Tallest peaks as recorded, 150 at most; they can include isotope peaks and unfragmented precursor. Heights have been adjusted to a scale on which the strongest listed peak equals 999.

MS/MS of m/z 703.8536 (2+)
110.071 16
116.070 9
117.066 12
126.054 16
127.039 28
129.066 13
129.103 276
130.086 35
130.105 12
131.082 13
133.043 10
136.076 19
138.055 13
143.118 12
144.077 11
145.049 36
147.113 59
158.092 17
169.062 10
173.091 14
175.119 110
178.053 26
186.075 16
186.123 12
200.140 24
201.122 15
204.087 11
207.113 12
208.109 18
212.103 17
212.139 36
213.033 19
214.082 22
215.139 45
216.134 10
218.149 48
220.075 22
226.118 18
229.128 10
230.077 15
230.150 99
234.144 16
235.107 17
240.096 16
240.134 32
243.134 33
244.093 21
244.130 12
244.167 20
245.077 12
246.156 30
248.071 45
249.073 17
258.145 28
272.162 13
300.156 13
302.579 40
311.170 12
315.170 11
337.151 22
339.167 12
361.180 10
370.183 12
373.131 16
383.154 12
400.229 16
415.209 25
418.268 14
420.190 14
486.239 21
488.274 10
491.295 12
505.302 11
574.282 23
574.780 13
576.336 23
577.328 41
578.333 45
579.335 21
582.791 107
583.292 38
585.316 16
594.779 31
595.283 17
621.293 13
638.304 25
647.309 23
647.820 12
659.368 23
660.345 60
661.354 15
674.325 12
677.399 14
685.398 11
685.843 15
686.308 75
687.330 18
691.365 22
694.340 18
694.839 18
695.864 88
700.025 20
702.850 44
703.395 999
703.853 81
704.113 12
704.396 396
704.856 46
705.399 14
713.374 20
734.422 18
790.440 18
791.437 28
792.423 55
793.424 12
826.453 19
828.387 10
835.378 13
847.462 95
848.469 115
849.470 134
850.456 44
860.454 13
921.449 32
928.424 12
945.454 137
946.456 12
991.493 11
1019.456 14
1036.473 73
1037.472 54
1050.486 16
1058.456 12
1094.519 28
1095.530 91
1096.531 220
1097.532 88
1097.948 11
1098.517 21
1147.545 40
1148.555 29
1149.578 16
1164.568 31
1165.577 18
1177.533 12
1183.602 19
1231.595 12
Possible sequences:
1. IEKDETDASSIAK, 99%
Modified residues: none
Elemental formula: C58H99N15O25
Monoisotopic mass: 1405.6937 Da
Matched intensity: 23%
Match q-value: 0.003
Observed mass: 1405.693 Da
Termini: one end was not made by the enzyme
Order not shown by the fragments: S10-I11
Ions assigned: 147.113 y1 | 218.149 y2 | 418.268 y4 | 505.302 y5 | 576.336 y6 | 691.365 y7 | 792.423 y8 | 921.449 y9 | 1036.473 y10 | 1164.568 y11 | 582.791 y11(2+) | 647.309 y12(2+) | 243.134 b2 | 129.103 y1-H2O | 130.086 y1-NH3 | 200.140 y2-H2O | 201.122 y2-NH3 | 488.274 y5-NH3 | 674.325 y7-NH3 | 1019.456 y10-NH3 | 1147.545 y11-NH3 | 574.282 y11-NH3(2+) | 638.304 y12-H2O(2+) | 1058.456 b10-H2O | 215.139 a2 | 703.853 p(2+) | 272.162 int. SIA | 130.105 y1-H2O iso1 | 574.780 y11-NH3(2+) iso1 | 583.292 y11(2+) iso1 | 793.424 y8 iso1 | 1037.472 y10 iso1 | 1148.555 y11-NH3 iso1 | 1165.577 y11 iso1

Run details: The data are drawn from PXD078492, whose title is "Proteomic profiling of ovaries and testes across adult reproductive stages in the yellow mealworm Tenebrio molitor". In terms of species, the sample is from Tenebrio molitor. The sample: material: ovary; time: 1 days post-eclosion. Enzymatic digestion was performed using trypsin. Instrument = Q Exactive HF; fragmentation = HCD.